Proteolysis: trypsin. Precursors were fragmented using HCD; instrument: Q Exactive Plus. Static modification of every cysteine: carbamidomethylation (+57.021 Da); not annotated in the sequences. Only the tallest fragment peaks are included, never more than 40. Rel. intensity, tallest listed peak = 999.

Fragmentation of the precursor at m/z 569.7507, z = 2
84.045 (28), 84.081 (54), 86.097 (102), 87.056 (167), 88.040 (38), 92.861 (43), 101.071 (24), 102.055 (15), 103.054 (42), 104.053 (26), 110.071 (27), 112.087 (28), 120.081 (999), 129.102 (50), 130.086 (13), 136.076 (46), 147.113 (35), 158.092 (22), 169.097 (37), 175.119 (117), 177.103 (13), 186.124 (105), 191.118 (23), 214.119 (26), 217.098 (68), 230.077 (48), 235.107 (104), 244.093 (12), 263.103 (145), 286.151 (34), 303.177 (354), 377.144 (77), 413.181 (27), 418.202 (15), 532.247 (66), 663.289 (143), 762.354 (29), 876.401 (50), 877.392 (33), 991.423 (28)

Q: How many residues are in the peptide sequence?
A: The peptide has 9 residues.

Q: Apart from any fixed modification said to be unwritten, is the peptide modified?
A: No.

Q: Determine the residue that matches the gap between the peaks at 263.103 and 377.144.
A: A gap of 114.041 fits asparagine (N), residue mass 114.043.

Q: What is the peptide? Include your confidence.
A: FDNVMNDQR
How sure: almost certain
Other contenders: none in contention

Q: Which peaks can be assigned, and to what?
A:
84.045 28 Q-NH3 immonium
84.081 54 ?
86.097 102 ?
87.056 167 N immonium
88.040 38 D immonium
92.861 43 ?
101.071 24 Q immonium
102.055 15 ?
103.054 42 ?
104.053 26 M immonium
110.071 27 ?
112.087 28 R-NH3 immonium
120.081 999 F immonium
129.102 50 ?
130.086 13 ?
136.076 46 ?
147.113 35 ?
158.092 22 y1-NH3
169.097 37 ?
175.119 117 y1
177.103 13 ?
186.124 105 internal-NV-CO
191.118 23 ?
214.119 26 internal-NV
217.098 68 ?
230.077 48 internal-DN
235.107 104 a2
244.093 12 internal-DQ
263.103 145 b2
286.151 34 y2-NH3
303.177 354 y2
377.144 77 b3
413.181 27 ?
418.202 15 y3
532.247 66 y4
663.289 143 y5
762.354 29 y6
876.401 50 y7
877.392 33 ?
991.423 28 y8